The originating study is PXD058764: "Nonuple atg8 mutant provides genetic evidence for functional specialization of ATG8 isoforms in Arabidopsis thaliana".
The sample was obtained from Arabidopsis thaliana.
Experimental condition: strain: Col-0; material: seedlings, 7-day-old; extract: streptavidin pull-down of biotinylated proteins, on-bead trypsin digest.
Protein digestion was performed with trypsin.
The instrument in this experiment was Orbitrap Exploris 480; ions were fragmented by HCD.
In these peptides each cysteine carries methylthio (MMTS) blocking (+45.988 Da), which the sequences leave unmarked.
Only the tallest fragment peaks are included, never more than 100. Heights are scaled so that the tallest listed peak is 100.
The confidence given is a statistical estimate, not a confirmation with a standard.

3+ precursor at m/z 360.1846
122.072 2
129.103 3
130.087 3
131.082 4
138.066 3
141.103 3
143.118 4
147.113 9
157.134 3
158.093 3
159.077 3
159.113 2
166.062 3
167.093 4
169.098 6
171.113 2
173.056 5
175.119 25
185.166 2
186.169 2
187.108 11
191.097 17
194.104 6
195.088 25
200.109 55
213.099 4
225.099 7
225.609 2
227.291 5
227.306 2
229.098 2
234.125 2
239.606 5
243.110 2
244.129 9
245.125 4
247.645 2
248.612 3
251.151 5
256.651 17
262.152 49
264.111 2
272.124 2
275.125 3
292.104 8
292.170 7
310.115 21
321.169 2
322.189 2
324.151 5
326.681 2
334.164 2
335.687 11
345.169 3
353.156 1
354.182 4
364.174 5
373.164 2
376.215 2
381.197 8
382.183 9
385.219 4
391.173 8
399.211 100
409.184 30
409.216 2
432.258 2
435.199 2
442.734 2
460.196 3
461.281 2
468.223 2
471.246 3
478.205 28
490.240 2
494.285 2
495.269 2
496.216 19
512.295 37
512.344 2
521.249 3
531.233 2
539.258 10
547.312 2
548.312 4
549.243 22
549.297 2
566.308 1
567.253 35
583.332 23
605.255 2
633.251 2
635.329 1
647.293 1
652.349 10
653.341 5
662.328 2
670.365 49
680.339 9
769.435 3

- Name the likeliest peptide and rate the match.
  HGN(deam)VSALHSR
Probability correct: 0.99

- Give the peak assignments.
  m/z 399.211: y3
m/z 200.109: y3^2
m/z 670.365: y6
m/z 262.152: y2
m/z 512.295: y4
m/z 567.253: b6
m/z 409.184: b4
m/z 478.205: b5-18
m/z 175.119: y1
m/z 195.088: b2
m/z 583.332: y5
m/z 549.243: b6-18
m/z 310.115: b3
m/z 496.216: b5
m/z 256.651: y4^2
m/z 335.687: y6^2
m/z 187.108: internal VS
m/z 539.258: a6
m/z 652.349: y6-18
m/z 382.183: y3-17
m/z 680.339: b7
m/z 292.104: b3-18
m/z 381.197: y3-18
m/z 391.173: b4-18
m/z 292.170: y5^2
m/z 225.099: internal HS
m/z 169.098: internal VS-18
m/z 173.056: internal GN(deam)
m/z 239.606: b5-18^2
m/z 251.151: internal LH
m/z 653.341: y6-17
m/z 385.219: y7^2
m/z 131.082: internal SA-28
m/z 167.093: a2
m/z 245.125: y2-17
m/z 354.182: precursor-18^3
m/z 158.093: y1-17
m/z 769.435: y7
m/z 275.125: b6-18^2
m/z 471.246: y9^2
m/z 159.077: internal SA
m/z 248.612: b5^2
m/z 662.328: b7-18
m/z 326.681: y6-18^2
m/z 442.734: y8^2
m/z 495.269: y4-17
m/z 468.223: a5
m/z 376.215: y7-18^2
m/z 322.189: internal ALH
m/z 494.285: y4-18
m/z 272.124: internal GN(deam)V
m/z 159.113: internal VS-28
m/z 247.645: y4-18^2
m/z 566.308: y5-17

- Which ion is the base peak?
  m/z 399.211 is identified as y3, representing the last 3 residues (HSR), charge 1+.

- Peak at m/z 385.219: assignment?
  The signal at m/z 385.219 is annotated y7^2: the last 7 residues (VSALHSR), charge 2+.

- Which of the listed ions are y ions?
  y1, y2, y3, y4, y5, y6, y7, y8 and y9.